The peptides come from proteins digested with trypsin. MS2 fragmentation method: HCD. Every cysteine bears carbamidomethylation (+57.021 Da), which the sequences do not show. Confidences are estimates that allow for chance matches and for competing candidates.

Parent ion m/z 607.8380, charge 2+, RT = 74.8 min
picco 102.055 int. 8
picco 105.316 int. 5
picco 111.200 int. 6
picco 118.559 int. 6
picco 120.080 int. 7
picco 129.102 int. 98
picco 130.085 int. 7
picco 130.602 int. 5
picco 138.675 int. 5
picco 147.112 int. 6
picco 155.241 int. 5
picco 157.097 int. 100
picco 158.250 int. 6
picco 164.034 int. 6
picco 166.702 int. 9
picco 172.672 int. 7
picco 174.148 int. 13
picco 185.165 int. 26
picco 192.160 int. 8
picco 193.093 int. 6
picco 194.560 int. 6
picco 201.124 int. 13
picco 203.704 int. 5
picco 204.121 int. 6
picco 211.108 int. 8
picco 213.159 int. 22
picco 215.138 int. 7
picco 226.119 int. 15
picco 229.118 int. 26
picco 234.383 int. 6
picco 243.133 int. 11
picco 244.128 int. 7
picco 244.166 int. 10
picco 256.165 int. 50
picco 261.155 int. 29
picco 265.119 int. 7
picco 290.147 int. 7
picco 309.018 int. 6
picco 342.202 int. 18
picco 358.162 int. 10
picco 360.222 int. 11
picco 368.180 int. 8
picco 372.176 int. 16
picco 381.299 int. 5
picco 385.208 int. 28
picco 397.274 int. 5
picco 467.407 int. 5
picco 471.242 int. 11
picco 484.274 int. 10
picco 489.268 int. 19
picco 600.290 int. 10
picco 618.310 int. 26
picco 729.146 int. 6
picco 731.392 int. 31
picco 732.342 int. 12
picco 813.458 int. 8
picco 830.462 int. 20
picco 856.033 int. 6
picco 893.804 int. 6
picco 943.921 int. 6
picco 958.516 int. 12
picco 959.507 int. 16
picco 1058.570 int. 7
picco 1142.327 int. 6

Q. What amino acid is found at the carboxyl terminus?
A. The residue is lysine (K).

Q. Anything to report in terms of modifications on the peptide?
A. Yes, carbamylation on the N-terminus.

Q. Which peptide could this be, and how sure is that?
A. [+43.0058]-LVEVIEEVNK, confident

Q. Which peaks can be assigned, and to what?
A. 147.11 -> y1, 261.16 -> y2, 360.22 -> y3, 489.27 -> y4, 618.31 -> y5, 731.39 -> y6, 830.46 -> y7, 959.51 -> y8, 1058.57 -> y9, 157.10 -> b1, 256.17 -> b2, 385.21 -> b3, 484.27 -> b4, 130.09 -> y1-NH3, 244.13 -> y2-NH3, 600.29 -> y5-H2O, 471.24 -> y8-H2O²⁺, 129.10 -> a1, 185.17 -> VI-CO internal, 201.12 -> VE-CO internal, 211.11 -> VE-H2O internal, 213.16 -> VI internal, 215.14 -> IE-CO internal, 229.12 -> VE internal, 243.13 -> IE internal, 342.20 -> EVI internal, 358.16 -> EEV internal, 372.18 -> IEE internal, 102.06 -> imm(E)